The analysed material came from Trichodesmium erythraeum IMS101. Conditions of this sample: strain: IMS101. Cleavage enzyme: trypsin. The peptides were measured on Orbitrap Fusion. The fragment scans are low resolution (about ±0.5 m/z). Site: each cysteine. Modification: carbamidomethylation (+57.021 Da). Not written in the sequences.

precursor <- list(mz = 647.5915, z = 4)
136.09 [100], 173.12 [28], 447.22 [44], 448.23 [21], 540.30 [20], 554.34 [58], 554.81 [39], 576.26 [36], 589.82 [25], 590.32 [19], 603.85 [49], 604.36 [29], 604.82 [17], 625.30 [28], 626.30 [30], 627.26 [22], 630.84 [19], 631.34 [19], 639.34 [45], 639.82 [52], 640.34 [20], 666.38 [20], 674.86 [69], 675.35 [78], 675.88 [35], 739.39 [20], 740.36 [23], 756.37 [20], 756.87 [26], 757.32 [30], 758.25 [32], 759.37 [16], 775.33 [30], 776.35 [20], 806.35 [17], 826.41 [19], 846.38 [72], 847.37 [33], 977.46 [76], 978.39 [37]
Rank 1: RLKPQQIENVAAYVMAQAEGGWK (99%)
Share of listed intensity explained: 56%; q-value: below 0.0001; From protein: Cytochrome c6 (petJ, Q111R3); Observed mass: 2586.337 Da; Stretches of unproven order: R1-N9, Q17-A18, G20-K23
Peak identities:
| m/z | ion |
|---|---|
| 136.09 | Y immonium |
| 447.22 | y4 |
| 554.34 | b9 2+ |
| 576.26 | y5 |
| 603.85 | b10 2+ |
| 630.84 | b11-NH3 2+ or b11-H2O 2+ |
| 639.82 | b11 2+ |
| 666.38 | b12-NH3 2+ or b12-H2O 2+ |
| 675.35 | b12 2+ |
| 756.87 | b13 2+ |
| 757.32 | y7-H2O |
| 775.33 | y7 |
| 806.35 | b14 2+ |
| 846.38 | y8 |
| 847.37 | y8 13C |
| 977.46 | y9 |
| 978.39 | y9 13C |